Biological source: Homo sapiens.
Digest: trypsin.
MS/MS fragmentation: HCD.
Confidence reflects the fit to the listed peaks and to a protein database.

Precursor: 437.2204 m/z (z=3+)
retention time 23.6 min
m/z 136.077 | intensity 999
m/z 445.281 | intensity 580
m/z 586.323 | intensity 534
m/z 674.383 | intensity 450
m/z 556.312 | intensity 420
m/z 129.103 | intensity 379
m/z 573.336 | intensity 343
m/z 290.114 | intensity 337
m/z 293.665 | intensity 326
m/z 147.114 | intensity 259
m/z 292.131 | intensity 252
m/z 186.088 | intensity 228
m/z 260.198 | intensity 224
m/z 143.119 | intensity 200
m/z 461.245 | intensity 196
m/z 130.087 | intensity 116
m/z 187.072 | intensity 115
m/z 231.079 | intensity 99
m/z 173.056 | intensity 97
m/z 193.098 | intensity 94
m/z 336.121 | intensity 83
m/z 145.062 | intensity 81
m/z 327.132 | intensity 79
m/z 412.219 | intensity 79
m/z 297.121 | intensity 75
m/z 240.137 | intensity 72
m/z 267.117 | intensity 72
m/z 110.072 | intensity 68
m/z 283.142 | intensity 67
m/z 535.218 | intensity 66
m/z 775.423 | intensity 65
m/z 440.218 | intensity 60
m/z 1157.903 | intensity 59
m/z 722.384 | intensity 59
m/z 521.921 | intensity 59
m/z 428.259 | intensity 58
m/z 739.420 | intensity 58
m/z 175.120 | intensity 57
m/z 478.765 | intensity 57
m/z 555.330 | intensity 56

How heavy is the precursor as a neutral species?
Multiplying (m/z − 1.00728) by 3 gives a neutral mass of 1308.639 Da.

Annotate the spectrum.
147.114 y1
260.198 y2
445.281 y4
573.336 y5
674.383 y6
775.423 y7
173.056 b2
336.121 b3
535.218 b5
129.103 y1-H2O
130.087 y1-NH3
428.259 y4-NH3
556.312 y5-NH3
478.765 y9-H2O(2+)
145.062 a2
186.088 int. QG
292.131 int. YQ
136.077 Y immonium

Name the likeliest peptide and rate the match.
DGYQATTQGQLK
Confidence in the match: 99%

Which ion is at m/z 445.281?
m/z 445.281 is due to y4, that is, the last 4 residues (GQLK), charge 1+.

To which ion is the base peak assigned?
m/z 136.077 is due to Y immonium, that is, the immonium ion of tyrosine.